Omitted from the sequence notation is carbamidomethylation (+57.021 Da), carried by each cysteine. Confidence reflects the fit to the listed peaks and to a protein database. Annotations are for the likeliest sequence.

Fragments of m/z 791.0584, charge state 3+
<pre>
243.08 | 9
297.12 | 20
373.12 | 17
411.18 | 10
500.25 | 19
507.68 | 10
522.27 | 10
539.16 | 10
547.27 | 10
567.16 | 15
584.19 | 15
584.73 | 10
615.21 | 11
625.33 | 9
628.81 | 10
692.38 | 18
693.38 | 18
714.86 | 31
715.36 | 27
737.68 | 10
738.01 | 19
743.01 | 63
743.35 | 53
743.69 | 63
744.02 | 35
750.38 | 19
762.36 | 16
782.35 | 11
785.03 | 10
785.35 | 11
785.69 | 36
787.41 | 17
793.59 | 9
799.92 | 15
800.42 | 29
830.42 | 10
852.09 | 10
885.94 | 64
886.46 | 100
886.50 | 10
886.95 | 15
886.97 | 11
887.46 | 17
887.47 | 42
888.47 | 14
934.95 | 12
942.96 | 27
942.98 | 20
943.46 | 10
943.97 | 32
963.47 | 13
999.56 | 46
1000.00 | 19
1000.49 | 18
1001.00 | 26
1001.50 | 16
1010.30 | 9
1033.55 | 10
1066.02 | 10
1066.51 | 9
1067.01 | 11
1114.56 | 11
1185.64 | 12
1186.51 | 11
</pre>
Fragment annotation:
y4	522.27
y6 +AV	692.38
y8 +GH	886.46
y9 +L	999.56
y10 +W	1185.64
y11(2+) +A	628.81
y13(2+) +AT	714.86
y15(2+) +GI	800.42
y17(2+) +GD	885.94
y18(2+) +N	942.96
y19(2+) +N	1000.00
y20(2+) +M	1066.02
b4	373.12
b9	830.42
b10 +I	943.46
b11(2+) +A	507.68
b15(2+)	743.69
b6-NH3	584.19
y22(3+) or y14-H2O(2+)	762.36
precursor-H2O(3+)	785.35
Proposed peptide: SGPMNNGDGIATAWLGHAVFIDK (secure)
Calculated monoisotopic mass: 2370.1427 Da; Intensity explained: 40%; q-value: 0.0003; Order taken from the database: S1-P3, G7-D8, G16-H17, A18-V19, F20-K23

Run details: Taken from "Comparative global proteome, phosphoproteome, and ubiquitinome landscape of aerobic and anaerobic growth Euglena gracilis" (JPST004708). The sample analysed here came from Euglena gracilis. Sample details: strain: NIES-48; material: cells; treatment: aerobic; medium: nitrogen-free modified Cramer-Myers medium pH 3.5; extract: K-epsilon-GG ubiquitin remnant peptide enrichment; method: timsTOF HT, 60 min gradient, DDA. Cleavage enzyme: trypsin. Fragments were measured at unit resolution, so match them within 0.5 m/z.